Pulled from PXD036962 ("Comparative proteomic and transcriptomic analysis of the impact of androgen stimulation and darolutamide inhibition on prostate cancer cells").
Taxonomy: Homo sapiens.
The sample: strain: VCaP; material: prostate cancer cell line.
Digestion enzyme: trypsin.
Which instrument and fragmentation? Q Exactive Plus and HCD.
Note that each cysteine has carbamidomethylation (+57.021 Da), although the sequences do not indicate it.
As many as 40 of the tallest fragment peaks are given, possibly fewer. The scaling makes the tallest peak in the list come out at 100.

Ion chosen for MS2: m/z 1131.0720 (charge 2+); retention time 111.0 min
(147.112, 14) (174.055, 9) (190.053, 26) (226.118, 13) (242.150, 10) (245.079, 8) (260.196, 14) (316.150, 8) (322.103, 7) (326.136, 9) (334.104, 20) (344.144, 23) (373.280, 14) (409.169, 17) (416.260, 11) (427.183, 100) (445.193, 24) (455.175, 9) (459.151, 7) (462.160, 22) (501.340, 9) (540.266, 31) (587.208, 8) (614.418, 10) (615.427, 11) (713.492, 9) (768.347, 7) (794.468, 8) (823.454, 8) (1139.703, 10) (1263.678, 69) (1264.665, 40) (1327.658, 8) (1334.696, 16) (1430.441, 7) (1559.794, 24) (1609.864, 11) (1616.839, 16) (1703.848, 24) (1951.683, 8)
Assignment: (+27.99)-DTVTISGPQAPVFEFVEQLR [uncertain, 40%] / another sequence or form [uncertain, 60%]
Labelled peaks: int(PQ) (226.118), int(QL) (242.150), b2+ (245.079), a3+ (316.150), b3-H2O+ (326.136), b3+ (344.144), y3+ (416.260), b4-H2O+ (427.183), b4+ (445.193), b5-H2O+ (540.266), y10+ (1263.678), y11+ (1334.696), y13+ (1559.794), y14+ (1616.839), y15+ (1703.848)